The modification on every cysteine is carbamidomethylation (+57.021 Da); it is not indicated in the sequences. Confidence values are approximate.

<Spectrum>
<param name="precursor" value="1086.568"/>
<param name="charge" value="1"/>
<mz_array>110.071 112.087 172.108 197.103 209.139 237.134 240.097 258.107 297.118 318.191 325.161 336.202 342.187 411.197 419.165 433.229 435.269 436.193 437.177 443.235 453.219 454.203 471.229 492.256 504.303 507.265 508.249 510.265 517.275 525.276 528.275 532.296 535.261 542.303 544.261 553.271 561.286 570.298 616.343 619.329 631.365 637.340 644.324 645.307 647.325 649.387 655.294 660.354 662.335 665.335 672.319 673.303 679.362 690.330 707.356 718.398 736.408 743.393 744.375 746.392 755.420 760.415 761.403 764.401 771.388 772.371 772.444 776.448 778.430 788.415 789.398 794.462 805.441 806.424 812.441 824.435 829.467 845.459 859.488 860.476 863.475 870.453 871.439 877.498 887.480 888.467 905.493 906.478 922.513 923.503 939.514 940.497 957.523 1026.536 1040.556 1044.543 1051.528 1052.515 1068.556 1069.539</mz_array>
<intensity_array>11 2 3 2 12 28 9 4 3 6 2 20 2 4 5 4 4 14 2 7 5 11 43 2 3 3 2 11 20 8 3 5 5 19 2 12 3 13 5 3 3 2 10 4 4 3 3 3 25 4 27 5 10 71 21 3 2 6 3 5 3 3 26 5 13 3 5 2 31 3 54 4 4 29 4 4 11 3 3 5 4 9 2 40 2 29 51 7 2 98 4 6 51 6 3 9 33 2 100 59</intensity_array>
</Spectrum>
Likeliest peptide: EQGRVHVVY (99%)
Bonds covered: 8 of 8 | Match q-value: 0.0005 | Observed mass: 1085.561 Da
Annotated peaks:
m/z 517.275: y4
m/z 616.343: y5
m/z 772.444: y6
m/z 829.467: y7
m/z 957.523: y8
m/z 258.107: b2
m/z 471.229: b4
m/z 570.298: b5
m/z 707.356: b6
m/z 806.424: b7
m/z 905.493: b8
m/z 755.420: y6-NH3
m/z 812.441: y7-NH3
m/z 940.497: y8-NH3
m/z 453.219: b4-H2O
m/z 454.203: b4-NH3
m/z 553.271: b5-NH3
m/z 690.330: b6-NH3
m/z 788.415: b7-H2O
m/z 789.398: b7-NH3
m/z 887.480: b8-H2O
m/z 888.467: b8-NH3
m/z 443.235: a4
m/z 542.303: a5
m/z 679.362: a6
m/z 778.430: a7
m/z 877.498: a8
m/z 1068.556: parent-H2O
m/z 1069.539: parent-NH3
m/z 209.139: VH-CO internal
m/z 237.134: VH internal
m/z 336.202: VHV internal
m/z 342.187: QGR internal
m/z 435.269: VHVV internal
m/z 110.071: imm H
m/z 112.087: imm R-NH3

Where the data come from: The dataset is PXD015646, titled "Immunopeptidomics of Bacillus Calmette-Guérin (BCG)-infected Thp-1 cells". Conditions of this sample: organism: Homo sapiens infected with Mycobacterium bovis BCG; strain: THP-1; material: macrophage-like cells (PMA-differentiated); treatment: infection with BCG-GFP; extract: HLA class I-bound peptides (W6/32 immunoprecipitation); fraction: pooled even HPLC fractions. Prep note: protease digestion skipped. Note that the instrument was Orbitrap Fusion Lumos.